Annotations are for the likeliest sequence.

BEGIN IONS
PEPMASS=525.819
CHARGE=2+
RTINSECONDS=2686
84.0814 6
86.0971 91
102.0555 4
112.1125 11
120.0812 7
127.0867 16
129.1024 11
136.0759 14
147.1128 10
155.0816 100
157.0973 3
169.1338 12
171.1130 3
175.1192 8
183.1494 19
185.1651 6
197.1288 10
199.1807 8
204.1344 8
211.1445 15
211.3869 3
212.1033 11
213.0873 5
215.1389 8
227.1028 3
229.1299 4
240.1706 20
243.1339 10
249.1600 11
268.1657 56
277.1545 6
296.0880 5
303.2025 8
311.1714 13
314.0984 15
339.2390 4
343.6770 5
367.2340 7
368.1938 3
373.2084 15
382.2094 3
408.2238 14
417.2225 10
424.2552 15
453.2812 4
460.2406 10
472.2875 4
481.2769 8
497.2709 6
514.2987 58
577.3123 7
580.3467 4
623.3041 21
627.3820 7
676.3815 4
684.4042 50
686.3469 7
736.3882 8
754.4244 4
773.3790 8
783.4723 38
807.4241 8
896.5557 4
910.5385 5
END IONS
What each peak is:
- y1, 147.1128
- y2, 204.1344
- y3, 303.2025
- y5, 514.2987
- y6, 627.3820
- y7, 684.4042
- y8, 783.4723
- y9, 896.5557
- b2, 155.0816
- b3, 268.1657
- b4, 367.2340
- b5, 424.2552
- y1-H2O, 129.1024
- y5-NH3, 497.2709
- a2, 127.0867
- a3, 240.1706
- a4, 339.2390
- VG internal, 157.0973
- GI internal, 171.1130
- LP-CO internal, 183.1494
- LP internal, 211.1445
- PN internal, 212.1033
- PNV internal, 311.1714
- PNVG internal, 368.1938
- GLPN internal, 382.2094
- imm. K-NH3, 84.0814
- imm. L/I, 86.0971
Sequences that fit: {"(+26)-AGIVGLPNVGK": 0.85}
Mods: an acetaldehyde adduct on the N-terminus; Monoisotopic mass: 1049.6233 Da; Organism: Synechocystis sp.; Order not fixed by the main ion series: A1-G2, P7-N8

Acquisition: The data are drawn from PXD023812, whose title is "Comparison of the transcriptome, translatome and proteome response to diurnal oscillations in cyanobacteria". Sample source (organism): Synechocystis sp. PCC 6803 substr. GT-I. The peptides result from digestion with trypsin. The mass spectrometer used was Q Exactive HF, with HCD as the fragmentation method.